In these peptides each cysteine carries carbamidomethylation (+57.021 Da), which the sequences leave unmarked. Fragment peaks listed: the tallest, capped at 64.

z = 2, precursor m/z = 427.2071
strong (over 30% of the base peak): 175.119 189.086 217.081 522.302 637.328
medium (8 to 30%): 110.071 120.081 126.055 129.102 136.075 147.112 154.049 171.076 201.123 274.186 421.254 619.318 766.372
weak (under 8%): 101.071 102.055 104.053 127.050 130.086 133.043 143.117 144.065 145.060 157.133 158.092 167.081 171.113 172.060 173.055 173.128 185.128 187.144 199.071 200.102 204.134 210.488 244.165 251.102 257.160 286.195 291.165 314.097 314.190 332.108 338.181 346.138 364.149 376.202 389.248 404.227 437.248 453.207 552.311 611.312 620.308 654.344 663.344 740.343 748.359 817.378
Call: SEDTFVR (prob. 0.99)
Modifications: none
Chemical formula: C36H56N10O14
Theoretical neutral mass: 852.3977 Da
Precursor mass error: +2.2 ppm
Explained intensity: 60%
Neutral mass: 852.400 Da
Order not shown by the fragments: none
Labelled peaks:
175.12,y1+
274.19,y2+
421.25,y3+
522.30,y4+
637.33,y5+
766.37,y6+
217.08,b2+
332.11,b3+
158.09,y1-NH3+
257.16,y2-NH3+
404.23,y3-NH3+
619.32,y5-H2O+
620.31,y5-NH3+
748.36,y6-H2O+
199.07,b2-H2O+
314.10,b3-H2O+
189.09,a2+
346.14,DTF-H2O internal
364.15,DTF internal
102.06,imm E
120.08,imm F

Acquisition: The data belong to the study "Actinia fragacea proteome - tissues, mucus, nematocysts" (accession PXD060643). The biological source of the sample is Actinia fragacea. Sample details: material: nematocysts; extract: SDT buffer protein extract, trypsin digest. Proteolytic enzyme: trypsin. Spectra were acquired on Q Exactive HF.